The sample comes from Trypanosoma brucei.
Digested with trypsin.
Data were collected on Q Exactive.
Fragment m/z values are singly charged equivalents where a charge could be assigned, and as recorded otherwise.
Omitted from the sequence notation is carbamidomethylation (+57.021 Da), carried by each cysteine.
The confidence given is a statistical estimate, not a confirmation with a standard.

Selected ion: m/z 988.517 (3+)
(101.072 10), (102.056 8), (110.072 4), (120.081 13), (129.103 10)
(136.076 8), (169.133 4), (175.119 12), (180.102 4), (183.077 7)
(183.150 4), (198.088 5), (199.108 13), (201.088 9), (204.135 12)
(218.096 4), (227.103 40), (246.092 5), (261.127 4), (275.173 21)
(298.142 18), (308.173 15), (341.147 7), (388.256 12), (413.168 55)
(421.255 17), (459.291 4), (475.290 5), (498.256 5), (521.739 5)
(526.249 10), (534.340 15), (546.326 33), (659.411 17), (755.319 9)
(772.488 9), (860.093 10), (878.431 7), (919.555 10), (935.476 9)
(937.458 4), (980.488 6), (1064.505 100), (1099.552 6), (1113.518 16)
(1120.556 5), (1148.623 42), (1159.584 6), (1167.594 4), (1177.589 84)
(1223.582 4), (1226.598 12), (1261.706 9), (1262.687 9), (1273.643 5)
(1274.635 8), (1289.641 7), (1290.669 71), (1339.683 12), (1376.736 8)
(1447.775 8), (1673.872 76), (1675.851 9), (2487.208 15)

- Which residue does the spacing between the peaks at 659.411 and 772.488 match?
  With a residue mass of 113.084, leucine or isoleucine (L/I) matches the gap of 113.077.

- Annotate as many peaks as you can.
    204.135 y2 +GK
  275.173 y3 +A
  388.256 y4 +L
  459.291 y5 +A
  546.326 y6 +S
  659.411 y7 +I
  772.488 y8 +L
  919.555 y9 +F
  1148.623 y11 +ND
  1261.706 y12 +I
  1376.736 y13 +D
  1447.775 y14 +A
  1673.872 y16 +PE
  308.173 b3 +GIH
  421.255 b4 +L
  534.340 b5 +I
  878.431 b8 +NDD
  935.476 b9 +G
  1064.505 b10 +E
  1177.589 b11 +L
  1290.669 b12 +L
  129.103 y1-H2O
  1159.584 b11-H2O
  1273.643 b12-NH3
  2487.208 b23-H2O
  183.077 internal EA-H2O
  199.108 internal PE-CO
  201.088 internal EA
  227.103 internal PE
  298.142 internal PEA
  413.168 internal PEAD
  526.249 internal PEADI
  102.056 imm E
  110.072 imm H
  120.081 imm F

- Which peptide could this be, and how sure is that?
  GIHLINDDGELLPEADINDFLISALAGK
Confidence: 99%

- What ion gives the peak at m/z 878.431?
  m/z 878.431 = b8; the first 8 residues (GIHLINDD), charge 1+.